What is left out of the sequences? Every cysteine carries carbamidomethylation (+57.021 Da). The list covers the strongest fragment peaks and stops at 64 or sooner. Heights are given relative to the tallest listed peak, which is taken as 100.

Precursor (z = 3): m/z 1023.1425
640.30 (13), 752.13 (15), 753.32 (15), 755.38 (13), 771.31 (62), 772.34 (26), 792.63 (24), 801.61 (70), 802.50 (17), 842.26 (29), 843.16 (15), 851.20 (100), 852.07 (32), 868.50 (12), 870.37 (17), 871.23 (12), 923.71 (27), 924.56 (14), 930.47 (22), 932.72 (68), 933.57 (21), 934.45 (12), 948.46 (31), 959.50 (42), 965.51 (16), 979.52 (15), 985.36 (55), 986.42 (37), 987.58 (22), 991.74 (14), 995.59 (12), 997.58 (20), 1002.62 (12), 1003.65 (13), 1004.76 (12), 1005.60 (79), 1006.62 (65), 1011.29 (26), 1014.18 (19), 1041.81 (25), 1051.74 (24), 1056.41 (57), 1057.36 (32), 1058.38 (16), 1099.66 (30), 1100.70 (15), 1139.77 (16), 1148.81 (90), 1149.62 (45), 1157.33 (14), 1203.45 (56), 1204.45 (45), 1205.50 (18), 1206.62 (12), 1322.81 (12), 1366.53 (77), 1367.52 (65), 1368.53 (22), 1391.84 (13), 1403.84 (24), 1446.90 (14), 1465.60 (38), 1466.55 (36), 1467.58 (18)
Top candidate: GGAVGGEKDPPPPGTQGVVYFADDDNTYSR isolated at M+1
Confidence in the match: fair
Could also be: GGAVGGEKDPPPPGTQ(deam)GVVYFADDDNTYSR (speculative)
The extra dalton could be deamidation or an isotope peak.
Neutral mass: 3066.406 Da (M+1 peak)
Peak labels (first sequence):
640.30	y5
752.13	b17 2+
753.32	b9-H2O
755.38	y6
771.31	b9
772.34	b9 13C
801.61	b18 2+
851.20	b19 2+
868.50	b10
870.37	y7
871.23	y7 13C
932.72	b20 2+
948.46	b11-NH3
965.51	b11
985.36	y8
986.42	y8 13C
1041.81	b22 2+
1051.74	y19 2+
1056.41	y9
1057.36	y9 13C
1148.81	y21 2+
1203.45	y10
1204.45	y10 13C
1366.53	y11
1367.52	y11 13C
1391.84	y26 2+
1446.90	b29 2+
1465.60	y12
1466.55	y12 13C

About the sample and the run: Sample conditions: run type: standard; material: synthetic tryptic peptide pool. Fragmentation by CID; spectra measured on Orbitrap Fusion ETD. MS2 resolution: low (0.5 m/z tolerance). Sample: chemically synthesised peptides.